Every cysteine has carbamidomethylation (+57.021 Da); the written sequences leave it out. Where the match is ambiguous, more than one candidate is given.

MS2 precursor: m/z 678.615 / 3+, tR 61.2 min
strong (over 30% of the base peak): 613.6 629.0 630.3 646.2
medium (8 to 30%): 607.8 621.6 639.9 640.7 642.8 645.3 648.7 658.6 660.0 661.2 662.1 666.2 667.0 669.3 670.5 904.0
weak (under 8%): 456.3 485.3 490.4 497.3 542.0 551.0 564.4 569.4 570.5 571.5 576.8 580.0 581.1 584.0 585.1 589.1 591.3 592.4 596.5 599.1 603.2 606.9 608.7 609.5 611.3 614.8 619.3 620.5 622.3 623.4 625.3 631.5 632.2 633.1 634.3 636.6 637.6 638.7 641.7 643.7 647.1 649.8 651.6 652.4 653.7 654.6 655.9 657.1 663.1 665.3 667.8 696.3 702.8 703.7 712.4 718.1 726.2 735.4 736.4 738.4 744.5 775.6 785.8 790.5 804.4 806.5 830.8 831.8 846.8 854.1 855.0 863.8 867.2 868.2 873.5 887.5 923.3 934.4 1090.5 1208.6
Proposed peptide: NLKES(ph)S(ph)DENLMEHSLK (55%); alternatively NLKES(ph)SDENLMEHS(ph)LK (40%); alternatively NLKESS(ph)DENLMEHS(ph)LK (5%)
Too few site-determining ions to place the modification firmly.
Taxon: Mus musculus
Fragment assignments for the first candidate: 485.3 (b4); 613.6 (y5); 630.3 (b15+++); 642.8 (y11-H3PO4++); 646.2 (precursor-H3PO4+++); 904.0 (y14++); 934.4 (b7)

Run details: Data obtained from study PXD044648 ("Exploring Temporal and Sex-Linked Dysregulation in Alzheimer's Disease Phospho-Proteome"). The biological source of the sample is Mus musculus. Conditions of this sample: material: hippocampus; time: 9 months of age; extract: TiO2-enriched phosphopeptides. Proteins were cut into peptides with trypsin. Spectra were acquired by CID fragmentation; the instrument was LTQ Orbitrap Elite. MS2 resolution: low (0.5 m/z tolerance).